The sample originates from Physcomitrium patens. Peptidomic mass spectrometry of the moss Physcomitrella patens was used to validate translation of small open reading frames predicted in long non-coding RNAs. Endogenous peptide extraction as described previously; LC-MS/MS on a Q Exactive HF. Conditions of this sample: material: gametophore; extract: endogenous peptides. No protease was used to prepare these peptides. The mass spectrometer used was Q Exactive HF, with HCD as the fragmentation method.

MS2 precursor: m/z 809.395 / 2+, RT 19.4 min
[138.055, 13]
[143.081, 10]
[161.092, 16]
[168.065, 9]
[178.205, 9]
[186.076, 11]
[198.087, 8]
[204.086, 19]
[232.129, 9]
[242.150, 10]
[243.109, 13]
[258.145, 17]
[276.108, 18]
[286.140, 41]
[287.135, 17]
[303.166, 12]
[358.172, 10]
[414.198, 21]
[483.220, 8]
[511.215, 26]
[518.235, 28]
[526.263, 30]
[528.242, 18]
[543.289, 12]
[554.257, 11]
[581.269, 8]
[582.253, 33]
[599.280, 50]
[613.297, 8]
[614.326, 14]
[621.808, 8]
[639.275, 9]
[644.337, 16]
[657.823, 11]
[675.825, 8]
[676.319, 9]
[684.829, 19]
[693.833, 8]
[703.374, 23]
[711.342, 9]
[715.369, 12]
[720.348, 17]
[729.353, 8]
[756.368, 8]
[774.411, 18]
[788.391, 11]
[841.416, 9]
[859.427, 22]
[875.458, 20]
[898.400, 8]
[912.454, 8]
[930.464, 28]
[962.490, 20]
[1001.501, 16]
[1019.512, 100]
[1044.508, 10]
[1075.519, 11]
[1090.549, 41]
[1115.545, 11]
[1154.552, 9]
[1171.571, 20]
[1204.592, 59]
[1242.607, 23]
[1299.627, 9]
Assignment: DGLQNAGSTAKQAGSAAA 0.99
Mods: none
Monoisotopic mass: 1616.7754 Da
Share of listed intensity explained: 66%
Backbone bonds with an ion: 13 of 17
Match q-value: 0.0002
Taxon: Physcomitrium patens
Precursor neutral mass: 1616.775 Da
Order taken from the database: D1-L3, K11-Q12
Ions assigned:
- 161.092: y2
- 232.129: y3
- 703.374: y8
- 774.411: y9
- 875.458: y10
- 962.490: y11
- 1019.512: y12
- 1090.549: y13
- 1204.592: y14
- 286.140: b3
- 414.198: b4
- 528.242: b5
- 599.280: b6
- 1171.571: b12
- 1242.607: b13
- 621.808: b13++
- 1299.627: b14
- 693.833: b15++
- 729.353: b16++
- 143.081: y2-H2O
- 358.172: y5-H2O
- 1001.501: y12-H2O
- 657.823: y15-H2O++
- 511.215: b5-NH3
- 581.269: b6-H2O
- 582.253: b6-NH3
- 639.275: b7-NH3
- 1154.552: b12-NH3
- 613.297: b13-NH3++
- 684.829: b15-H2O++
- 720.348: b16-H2O++
- 258.145: a3
- 242.150: internal-LQ
- 243.109: internal-QN
- 287.135: internal-AGSA